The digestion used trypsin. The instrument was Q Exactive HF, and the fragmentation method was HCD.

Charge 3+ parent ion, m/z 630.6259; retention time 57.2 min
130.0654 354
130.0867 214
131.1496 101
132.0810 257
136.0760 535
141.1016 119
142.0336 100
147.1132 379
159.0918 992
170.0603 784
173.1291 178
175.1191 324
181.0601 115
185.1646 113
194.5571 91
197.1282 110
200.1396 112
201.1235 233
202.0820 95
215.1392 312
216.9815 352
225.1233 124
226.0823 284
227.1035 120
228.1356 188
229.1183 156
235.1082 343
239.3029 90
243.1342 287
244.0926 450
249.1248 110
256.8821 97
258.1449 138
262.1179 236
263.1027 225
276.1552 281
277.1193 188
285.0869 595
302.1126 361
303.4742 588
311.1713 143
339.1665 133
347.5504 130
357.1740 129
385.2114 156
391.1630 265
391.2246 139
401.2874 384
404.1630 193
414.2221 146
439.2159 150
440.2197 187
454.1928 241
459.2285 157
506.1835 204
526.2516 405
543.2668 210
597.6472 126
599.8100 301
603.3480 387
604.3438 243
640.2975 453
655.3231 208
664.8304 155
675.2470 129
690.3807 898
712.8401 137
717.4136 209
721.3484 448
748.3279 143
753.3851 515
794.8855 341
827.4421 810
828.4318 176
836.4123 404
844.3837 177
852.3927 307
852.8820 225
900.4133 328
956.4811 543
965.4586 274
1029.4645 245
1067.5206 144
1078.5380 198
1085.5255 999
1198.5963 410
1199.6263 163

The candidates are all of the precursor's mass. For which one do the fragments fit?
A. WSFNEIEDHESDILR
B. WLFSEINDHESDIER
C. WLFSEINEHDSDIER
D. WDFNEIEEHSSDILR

D
The b and y ion matches total 4 for A, 2 for B, 2 for C and 15 for D.

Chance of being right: 99%
Ion assignments: y9+ at 1085.5255, immonium W at 159.0918, y6+ at 690.3807, y7+ at 827.4421, y8+ at 956.4811, y12++ at 721.3484, y10+ at 1198.5963, y5+ at 603.3480, y3+ at 401.2874, b2+ at 302.1126, y13++ at 794.8855, y1+ at 175.1191, y14++ at 852.3927, y10++ at 599.8100, internal FNE at 391.1630, y9++ at 543.2668, y11-H2O++ at 655.3231, y7++ at 414.2221, y9-H2O+ at 1067.5206, y12-NH3++ at 712.8401, b5-NH3+ at 675.2470